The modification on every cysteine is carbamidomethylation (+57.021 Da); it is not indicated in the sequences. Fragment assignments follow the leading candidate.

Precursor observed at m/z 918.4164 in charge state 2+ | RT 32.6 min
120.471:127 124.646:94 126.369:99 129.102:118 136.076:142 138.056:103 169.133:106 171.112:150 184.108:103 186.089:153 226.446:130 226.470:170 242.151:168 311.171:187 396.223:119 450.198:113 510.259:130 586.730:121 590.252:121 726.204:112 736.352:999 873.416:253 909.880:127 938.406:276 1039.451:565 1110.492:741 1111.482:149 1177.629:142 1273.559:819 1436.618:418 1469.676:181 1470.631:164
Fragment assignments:
129.102 y1-H2O
136.076 Y immonium
171.112 b2
242.151 b3
311.171 b4-H2O
510.259 y4
736.352 y6
938.406 y8
1039.451 y9
1110.492 y10
1273.559 y11
1436.618 y12
Proposed sequence: LGASAYYATSDPETFDK
How sure: confident
Modifications: none; Chemical formula: C82H118N18O30; Precursor mass error: -4.3 ppm; Matched intensity: 64%; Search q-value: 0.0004; Neutral mass: 1834.818 Da; Stretches of unproven order: L1-G2, S4-A5, S10-D11, P12-E13, T14-K17

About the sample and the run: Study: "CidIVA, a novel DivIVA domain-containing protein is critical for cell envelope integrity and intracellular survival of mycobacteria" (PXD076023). Recorded for this sample: organism: Mycobacterium smegmatis; material: cell lysate immunoprecipitate; treatment: anti-FLAG pull-down; time: 12 h growth. The proteins had been digested by trypsin. Acquired on orbitrap with HCD.